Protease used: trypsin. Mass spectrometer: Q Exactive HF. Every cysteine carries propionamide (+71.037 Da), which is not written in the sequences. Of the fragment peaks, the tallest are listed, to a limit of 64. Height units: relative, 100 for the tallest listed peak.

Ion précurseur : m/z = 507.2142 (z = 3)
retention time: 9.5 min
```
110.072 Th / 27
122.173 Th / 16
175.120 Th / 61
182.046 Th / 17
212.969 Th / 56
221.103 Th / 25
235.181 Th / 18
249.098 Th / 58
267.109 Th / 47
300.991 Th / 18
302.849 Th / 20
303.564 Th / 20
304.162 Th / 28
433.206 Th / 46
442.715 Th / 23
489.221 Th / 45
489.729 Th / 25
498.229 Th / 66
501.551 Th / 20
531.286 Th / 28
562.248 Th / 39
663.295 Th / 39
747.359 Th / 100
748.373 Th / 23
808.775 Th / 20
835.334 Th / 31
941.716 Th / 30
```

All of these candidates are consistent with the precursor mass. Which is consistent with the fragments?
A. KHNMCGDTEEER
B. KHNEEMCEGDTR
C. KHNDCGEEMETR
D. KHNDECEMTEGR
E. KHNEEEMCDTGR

Best fit: A
The b and y ion matches total 6 for A, 1 for B, 1 for C, 1 for D and 1 for E.

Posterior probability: 0.99
Peak assignments: 110.072 = Imm-H, 175.120 = y1, 304.162 = y2, 433.206 = y3, 562.248 = y4, 663.295 = y5, 835.334 = y7